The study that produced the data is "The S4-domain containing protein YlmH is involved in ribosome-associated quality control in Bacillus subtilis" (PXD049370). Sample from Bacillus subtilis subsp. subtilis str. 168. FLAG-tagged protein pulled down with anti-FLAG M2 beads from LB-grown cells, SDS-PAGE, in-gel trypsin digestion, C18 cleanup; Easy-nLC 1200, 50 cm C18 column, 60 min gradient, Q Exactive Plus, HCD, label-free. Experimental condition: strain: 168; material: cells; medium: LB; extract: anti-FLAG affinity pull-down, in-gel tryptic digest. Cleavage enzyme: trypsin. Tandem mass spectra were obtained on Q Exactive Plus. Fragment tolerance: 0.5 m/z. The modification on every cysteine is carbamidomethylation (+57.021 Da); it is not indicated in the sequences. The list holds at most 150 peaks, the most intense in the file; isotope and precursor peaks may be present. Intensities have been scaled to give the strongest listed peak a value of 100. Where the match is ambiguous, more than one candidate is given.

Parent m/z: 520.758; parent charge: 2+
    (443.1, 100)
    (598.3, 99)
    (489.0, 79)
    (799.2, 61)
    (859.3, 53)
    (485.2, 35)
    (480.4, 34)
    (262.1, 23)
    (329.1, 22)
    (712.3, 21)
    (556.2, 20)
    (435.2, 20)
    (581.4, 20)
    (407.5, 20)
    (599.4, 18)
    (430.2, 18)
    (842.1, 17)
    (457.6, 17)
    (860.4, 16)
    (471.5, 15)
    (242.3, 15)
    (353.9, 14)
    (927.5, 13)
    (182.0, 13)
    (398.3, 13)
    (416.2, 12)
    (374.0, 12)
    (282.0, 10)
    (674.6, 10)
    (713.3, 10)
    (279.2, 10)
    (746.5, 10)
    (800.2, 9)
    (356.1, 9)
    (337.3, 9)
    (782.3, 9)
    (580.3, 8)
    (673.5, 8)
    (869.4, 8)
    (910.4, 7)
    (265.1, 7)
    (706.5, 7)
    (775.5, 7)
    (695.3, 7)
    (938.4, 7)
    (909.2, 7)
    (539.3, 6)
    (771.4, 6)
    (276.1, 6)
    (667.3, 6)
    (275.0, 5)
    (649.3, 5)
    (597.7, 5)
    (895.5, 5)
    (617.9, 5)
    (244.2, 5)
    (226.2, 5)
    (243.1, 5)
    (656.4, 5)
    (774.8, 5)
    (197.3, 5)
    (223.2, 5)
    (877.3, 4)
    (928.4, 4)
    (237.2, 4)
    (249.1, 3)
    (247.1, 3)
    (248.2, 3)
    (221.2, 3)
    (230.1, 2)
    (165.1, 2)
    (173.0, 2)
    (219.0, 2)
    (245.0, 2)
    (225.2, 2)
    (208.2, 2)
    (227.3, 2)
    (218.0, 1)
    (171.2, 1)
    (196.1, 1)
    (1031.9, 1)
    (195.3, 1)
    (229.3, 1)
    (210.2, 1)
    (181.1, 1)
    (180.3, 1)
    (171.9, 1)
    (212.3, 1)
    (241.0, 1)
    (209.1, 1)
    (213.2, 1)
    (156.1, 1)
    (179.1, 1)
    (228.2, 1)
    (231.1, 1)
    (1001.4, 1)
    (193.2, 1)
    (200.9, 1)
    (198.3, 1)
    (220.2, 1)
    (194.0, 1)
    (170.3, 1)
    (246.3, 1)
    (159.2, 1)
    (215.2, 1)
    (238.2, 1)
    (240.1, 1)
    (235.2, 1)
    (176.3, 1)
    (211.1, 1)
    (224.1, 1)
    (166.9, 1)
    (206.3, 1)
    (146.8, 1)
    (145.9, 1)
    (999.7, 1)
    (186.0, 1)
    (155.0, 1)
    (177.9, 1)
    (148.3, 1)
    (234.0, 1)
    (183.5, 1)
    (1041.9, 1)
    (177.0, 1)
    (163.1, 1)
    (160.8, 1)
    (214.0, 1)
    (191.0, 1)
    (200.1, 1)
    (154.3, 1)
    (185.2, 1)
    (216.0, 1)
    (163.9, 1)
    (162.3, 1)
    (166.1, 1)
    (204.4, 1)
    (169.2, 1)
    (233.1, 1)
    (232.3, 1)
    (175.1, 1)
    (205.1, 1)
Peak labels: 182.0 y1; 329.1 y2; 443.1 y3; 556.2 y4; 799.2 y6; 927.5 y7; 242.3 b2; 356.1 b3; 485.2 b4; 598.3 b5; 712.3 b6; 859.3 b7; 430.2 b7^2; 667.3 y5-H2O; 782.3 y6-NH3; 910.4 y7-NH3; 580.3 b5-H2O; 695.3 b6-NH3; 599.4 b5 M+1; 713.3 b6 M+1; 800.2 y6 M+1; 860.4 b7 M+1; 928.4 y7 M+1
Rank 1: IKNEINM[+15.9949]Y 0.99
Explained intensity: 51%
Backbone bonds with an ion: 7 of 7
Protein's organism: Bacillus subtilis
Neutral mass: 1039.501 Da